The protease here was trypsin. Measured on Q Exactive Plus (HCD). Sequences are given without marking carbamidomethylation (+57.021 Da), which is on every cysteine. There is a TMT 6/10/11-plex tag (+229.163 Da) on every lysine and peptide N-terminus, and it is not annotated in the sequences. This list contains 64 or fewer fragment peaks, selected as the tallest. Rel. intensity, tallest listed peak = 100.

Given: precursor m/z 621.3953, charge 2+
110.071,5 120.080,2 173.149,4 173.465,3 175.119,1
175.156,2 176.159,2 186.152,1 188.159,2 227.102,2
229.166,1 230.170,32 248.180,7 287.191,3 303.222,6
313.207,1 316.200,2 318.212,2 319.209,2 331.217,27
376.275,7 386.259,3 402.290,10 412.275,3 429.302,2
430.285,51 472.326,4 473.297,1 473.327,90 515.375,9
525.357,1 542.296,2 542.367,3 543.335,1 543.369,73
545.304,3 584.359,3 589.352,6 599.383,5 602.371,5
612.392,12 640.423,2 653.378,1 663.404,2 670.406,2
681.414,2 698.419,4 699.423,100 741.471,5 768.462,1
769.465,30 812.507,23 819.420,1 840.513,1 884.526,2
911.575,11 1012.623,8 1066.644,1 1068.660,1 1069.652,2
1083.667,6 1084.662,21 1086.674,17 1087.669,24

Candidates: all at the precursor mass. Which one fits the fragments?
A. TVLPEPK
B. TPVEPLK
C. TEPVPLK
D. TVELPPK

Choice A, TVLPEPK.

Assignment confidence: very strong
Fragment matches:
699.42: y4
473.33: y2
543.37: b3
430.29: b2
230.17: whole tag
769.47: b5
331.22: b1
812.51: y5
612.39: p-H2O++
911.58: y6
402.29: a2
515.38: a3
376.28: y1
303.22: a1
741.47: a5
602.37: y3
412.28: b2-H2O
584.36: y3-H2O
227.10: int PE
681.41: y4-H2O
640.42: b4
525.36: b3-H2O